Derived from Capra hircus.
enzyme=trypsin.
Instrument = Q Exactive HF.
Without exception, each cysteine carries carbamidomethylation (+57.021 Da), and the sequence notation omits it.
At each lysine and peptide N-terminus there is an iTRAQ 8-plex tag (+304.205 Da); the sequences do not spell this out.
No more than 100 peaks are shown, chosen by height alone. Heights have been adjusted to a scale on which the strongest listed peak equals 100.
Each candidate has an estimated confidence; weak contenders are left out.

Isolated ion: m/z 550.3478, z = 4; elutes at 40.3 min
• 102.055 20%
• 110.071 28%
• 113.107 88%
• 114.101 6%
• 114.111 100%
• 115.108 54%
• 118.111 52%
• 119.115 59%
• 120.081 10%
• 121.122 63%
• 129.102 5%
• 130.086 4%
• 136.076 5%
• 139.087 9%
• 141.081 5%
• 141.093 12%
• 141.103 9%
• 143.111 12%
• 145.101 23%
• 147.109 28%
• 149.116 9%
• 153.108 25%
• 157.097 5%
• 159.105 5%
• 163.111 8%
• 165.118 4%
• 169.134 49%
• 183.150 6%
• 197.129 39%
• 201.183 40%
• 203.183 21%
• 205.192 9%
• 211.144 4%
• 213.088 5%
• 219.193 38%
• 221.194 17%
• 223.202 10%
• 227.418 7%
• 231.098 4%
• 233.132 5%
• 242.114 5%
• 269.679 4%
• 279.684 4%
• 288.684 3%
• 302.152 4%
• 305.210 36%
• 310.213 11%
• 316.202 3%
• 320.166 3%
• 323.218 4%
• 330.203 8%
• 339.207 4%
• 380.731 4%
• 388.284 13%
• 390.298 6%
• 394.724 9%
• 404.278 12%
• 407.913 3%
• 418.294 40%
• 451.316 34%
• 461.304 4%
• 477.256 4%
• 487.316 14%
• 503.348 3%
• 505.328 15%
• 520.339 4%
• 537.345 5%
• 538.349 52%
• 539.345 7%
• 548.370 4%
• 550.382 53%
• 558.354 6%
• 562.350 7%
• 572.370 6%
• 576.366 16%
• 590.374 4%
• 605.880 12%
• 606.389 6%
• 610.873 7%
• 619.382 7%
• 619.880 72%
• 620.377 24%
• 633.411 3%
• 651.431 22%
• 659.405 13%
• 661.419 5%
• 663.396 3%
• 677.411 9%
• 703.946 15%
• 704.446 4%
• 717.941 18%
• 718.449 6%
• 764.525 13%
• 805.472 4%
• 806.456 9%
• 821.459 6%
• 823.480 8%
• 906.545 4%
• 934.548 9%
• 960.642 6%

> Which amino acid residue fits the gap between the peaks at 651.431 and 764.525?
They sit 113.094 apart, and that matches leucine or isoleucine (L/I) (residue mass 113.084).

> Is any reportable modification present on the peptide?
No, none to report.

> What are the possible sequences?
- LSATEKPVLLSK - almost certain, 99%

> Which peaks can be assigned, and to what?
102.055 E immonium; 113.107 reporter ion; 114.111 reporter ion; 115.108 reporter ion; 118.111 reporter ion; 119.115 reporter ion; 121.122 reporter ion; 269.679 y2++; 305.210 tag ion; 310.213 internal PVL; 390.298 a1; 418.294 b1; 451.316 y1; 487.316 b2-H2O; 505.328 b2; 520.339 y2-H2O; 538.349 y2; 548.370 a3; 558.354 b3-H2O; 576.366 b3; 610.873 b6-H2O++; 619.880 b6++; 620.377 b6++ isotope; 651.431 y3; 659.405 b4-H2O; 663.396 internal TEK; 677.411 b4; 717.941 b8++; 718.449 b8++ isotope; 764.525 y4; 806.456 b5; 960.642 y6

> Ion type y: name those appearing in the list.
y1, y2, y3, y4 and y6.

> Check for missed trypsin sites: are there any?
None present.